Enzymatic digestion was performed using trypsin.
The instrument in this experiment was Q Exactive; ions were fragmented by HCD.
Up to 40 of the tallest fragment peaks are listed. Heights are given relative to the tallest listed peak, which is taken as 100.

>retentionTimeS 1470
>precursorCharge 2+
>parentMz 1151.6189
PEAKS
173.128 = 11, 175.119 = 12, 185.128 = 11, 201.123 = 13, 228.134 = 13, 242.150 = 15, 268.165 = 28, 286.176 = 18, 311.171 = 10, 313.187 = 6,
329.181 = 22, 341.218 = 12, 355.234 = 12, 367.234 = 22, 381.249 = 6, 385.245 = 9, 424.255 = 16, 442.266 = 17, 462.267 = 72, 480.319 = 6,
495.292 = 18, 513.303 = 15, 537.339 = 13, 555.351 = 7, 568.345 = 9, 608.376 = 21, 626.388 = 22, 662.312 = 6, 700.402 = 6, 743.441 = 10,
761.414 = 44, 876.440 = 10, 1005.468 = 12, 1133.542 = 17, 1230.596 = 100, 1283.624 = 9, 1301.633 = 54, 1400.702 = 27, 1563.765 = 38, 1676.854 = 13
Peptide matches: {"AITVQLIYVAPGAEDALDSSLR": "confident, 99%"}
Modified residues: none
Calculated monoisotopic mass: 2301.2216 Da
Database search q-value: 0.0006
Order not fixed by the main ion series: A1-I2, G12-E14, A16-D18, S19-L21
Peaks accounted for: 1230.596 y12, 462.267 y4, 1301.633 y13, 761.414 y7, 1563.765 y15, 268.165 b3-H2O, 1400.702 y14, 367.234 b4-H2O, 329.181 int TVQ, 626.388 b6, 608.376 b6-H2O, 286.176 b3, 495.292 b5-H2O, 442.266 int ITVQ, 1133.542 y11, 513.303 b5, 242.150 int QL, 1676.854 y16, 228.134 int VQ, 201.123 int TV, 175.119 y1, 341.218 int VQL, 355.234 int QLI, 185.128 b2, 173.128 int TV-CO, 311.171 int TVQ-H2O, 876.440 y8, 385.245 b4, 1283.624 y13-H2O